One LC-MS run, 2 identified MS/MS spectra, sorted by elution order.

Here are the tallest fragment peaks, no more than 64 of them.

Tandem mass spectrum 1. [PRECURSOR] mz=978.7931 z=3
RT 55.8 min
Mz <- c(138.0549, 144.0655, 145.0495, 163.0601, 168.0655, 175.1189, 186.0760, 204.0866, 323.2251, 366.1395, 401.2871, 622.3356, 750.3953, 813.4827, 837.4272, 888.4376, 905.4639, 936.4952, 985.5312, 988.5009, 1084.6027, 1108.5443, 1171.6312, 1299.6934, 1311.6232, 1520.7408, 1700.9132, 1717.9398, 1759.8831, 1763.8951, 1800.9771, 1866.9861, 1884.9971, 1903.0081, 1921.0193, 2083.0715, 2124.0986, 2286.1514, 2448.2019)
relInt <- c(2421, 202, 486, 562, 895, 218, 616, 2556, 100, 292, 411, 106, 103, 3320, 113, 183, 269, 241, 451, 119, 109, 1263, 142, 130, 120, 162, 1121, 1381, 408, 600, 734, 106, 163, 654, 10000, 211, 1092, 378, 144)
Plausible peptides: {"(+304.21)-N(+1216.42)QSVGDPTVDLIR": 0.90}
Share of listed intensity explained: 77% | Protein's organism: Rattus norvegicus | Observed mass: 2933.357 Da
Fragment annotation: 175.1189 [y(1)], 401.2871 [y(3)], 813.4827 [y(7)], 985.5312 [y(9)], 1084.6027 [y(10)], 1171.6312 [y(11)], 1299.6934 [y(12)], 905.4639 [b(6)], 888.4376 [b(6)-NH3], 138.0549 [HexNAc fragment oxonium], 144.0655 [HexNAc fragment oxonium], 168.0655 [HexNAc-2H2O oxonium], 186.0760 [HexNAc-H2O oxonium], 204.0866 [HexNAc oxonium], 366.1395 [HexHexNAc oxonium], 1717.9398 [Y0], 1921.0193 [Y1], 2124.0986 [Y2], 2286.1514 [Y3], 2448.2019 [Y4]

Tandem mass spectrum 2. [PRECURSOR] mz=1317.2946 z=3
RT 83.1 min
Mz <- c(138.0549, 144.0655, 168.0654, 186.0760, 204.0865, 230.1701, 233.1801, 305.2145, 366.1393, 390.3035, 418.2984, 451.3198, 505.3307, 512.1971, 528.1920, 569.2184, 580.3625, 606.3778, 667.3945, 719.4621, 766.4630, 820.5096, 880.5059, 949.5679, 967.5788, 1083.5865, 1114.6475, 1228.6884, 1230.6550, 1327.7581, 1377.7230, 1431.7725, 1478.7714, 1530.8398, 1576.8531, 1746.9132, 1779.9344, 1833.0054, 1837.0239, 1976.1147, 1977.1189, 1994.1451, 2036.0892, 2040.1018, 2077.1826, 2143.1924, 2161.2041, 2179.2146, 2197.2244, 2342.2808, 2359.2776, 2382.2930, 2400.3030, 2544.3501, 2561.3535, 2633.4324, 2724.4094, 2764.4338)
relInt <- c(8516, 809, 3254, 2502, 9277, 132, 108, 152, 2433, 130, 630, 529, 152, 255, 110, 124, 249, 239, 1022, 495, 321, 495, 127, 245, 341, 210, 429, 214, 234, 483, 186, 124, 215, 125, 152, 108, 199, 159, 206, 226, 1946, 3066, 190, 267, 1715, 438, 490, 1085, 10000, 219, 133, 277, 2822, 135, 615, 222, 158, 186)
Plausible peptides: {"(+304.21)-ISTLTFFNVSEK(+304.21) plus an N-glycan near 1956 Da; its composition is open": 0.90}
Observed mass: 3948.862 Da
Fragment annotation: 451.3198 [y(1)], 580.3625 [y(2)], 667.3945 [y(3)], 766.4630 [y(4)], 880.5059 [y(5)], 1576.8531 [y(11)], 418.2984 [b(1)], 505.3307 [b(2)], 606.3778 [b(3)], 719.4621 [b(4)], 820.5096 [b(5)], 967.5788 [b(6)], 1114.6475 [b(7)], 1228.6884 [b(8)], 1327.7581 [b(9)], 949.5679 [b(6)-H2O], 390.3035 [a(1)], 138.0549 [HexNAc fragment oxonium], 144.0655 [HexNAc fragment oxonium], 168.0654 [HexNAc-2H2O oxonium], 186.0760 [HexNAc-H2O oxonium], 204.0865 [HexNAc oxonium], 366.1393 [HexHexNAc oxonium], 512.1971 [HexHexNAcFuc oxonium], 528.1920 [Hex2HexNAc oxonium], 1994.1451 [Y0], 2197.2244 [Y1], 2400.3030 [Y2], 2724.4094 [Y4], 305.2145 [intact tag]

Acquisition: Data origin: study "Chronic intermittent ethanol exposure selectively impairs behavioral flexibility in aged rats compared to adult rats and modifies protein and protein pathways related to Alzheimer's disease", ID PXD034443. In terms of species, the sample is from Rattus norvegicus. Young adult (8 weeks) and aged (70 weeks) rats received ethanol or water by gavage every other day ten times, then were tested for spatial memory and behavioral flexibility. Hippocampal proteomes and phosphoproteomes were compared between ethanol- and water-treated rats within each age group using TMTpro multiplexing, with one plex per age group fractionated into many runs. Sample details: material: hippocampus; time: aged (70 weeks old at start); tmt mix: ethanol gavage and water gavage rats; fraction: 14. Digested with trypsin. Note that the instrument was Q Exactive HF.